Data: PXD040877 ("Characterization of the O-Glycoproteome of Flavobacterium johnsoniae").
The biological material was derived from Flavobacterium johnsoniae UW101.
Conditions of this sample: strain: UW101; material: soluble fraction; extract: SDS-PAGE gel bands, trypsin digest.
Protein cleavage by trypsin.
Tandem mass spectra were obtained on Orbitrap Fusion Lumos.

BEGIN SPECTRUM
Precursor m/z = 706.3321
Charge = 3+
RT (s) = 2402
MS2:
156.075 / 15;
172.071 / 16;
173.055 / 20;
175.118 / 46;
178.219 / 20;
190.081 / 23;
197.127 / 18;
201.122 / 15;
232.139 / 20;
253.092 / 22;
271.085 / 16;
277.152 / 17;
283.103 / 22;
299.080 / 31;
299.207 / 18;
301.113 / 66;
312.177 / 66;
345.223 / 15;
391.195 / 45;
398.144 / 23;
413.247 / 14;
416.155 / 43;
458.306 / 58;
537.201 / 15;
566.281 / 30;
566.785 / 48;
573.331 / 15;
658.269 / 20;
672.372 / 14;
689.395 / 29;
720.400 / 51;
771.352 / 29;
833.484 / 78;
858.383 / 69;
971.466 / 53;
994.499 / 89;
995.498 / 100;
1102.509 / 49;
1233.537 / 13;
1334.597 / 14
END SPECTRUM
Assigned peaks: 173.06 b2; 175.12 y1; 283.10 b3-H2O; 301.11 b3; 312.18 y2; 658.27 y5; 771.35 y6; 858.38 y7; 971.47 y8; 1102.51 y9; 1233.54 y10; 1334.60 y11
Peptide candidates:
1. N(+0.98)GQIVVGNTMMLSLAC(+57.02)DHR (good)
2. NGQ(+0.98)IVVGNTMMLSLAC(+57.02)DHR (speculative)
PTMs: deamidation on N1 and carbamidomethylation on C16; Elemental formula: C86H145N27O29S3; Calculated mass: 2115.9864 Da; Precursor error: -5.6 ppm; Explained intensity: 34%; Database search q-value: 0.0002; Measured neutral mass: 2115.974 Da